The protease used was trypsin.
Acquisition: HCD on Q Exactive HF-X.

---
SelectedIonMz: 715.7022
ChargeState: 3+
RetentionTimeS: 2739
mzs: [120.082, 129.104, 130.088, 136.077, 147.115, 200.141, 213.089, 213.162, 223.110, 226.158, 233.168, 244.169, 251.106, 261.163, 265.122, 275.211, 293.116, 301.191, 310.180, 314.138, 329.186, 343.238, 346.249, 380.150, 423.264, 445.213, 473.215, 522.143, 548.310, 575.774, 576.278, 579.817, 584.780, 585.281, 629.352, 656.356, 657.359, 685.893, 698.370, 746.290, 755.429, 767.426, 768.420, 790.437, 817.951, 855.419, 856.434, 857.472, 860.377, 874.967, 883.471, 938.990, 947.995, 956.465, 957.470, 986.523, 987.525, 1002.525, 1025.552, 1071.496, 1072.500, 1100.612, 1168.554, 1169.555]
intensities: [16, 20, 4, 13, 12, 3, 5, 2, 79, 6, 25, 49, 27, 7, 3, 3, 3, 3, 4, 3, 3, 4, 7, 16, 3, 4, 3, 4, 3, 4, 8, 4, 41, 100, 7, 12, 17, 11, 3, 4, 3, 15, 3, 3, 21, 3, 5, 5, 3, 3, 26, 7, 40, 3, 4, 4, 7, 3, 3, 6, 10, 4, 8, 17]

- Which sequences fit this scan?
  SYEMTYIVRPDLESDAKK
Estimated probability: 99%

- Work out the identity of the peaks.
  y1-H2O 129.104, y1-NH3 130.088, imm(Y) 136.077, y1 147.115, a2 223.110, b2 251.106, y2 275.211, y3 346.249, b3 380.150, y5 548.310, y10^2+ 579.817, y11^2+ 629.352, y12^2+ 685.893, y13^2+ 767.426, y7 790.437, y14^2+ 817.951, y15-NH3^2+ 874.967, y15^2+ 883.471, y16-H2O^2+ 938.990, y16^2+ 947.995, y9 1002.525

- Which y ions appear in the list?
  y1, y2, y3, y5, y7, y9, y10, y11, y12, y13, y14, y15 and y16.

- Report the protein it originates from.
  Small ribosomal subunit protein bS6 (rpsF, A0AB35G1K2, Leuconostoc gelidum), residues 4 to 21; number of other genes with the same peptide: 1.

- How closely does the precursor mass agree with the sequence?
  The m/z should be 715.6893 in theory, so the error is +18.1 ppm.

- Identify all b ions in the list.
  b2 and b3.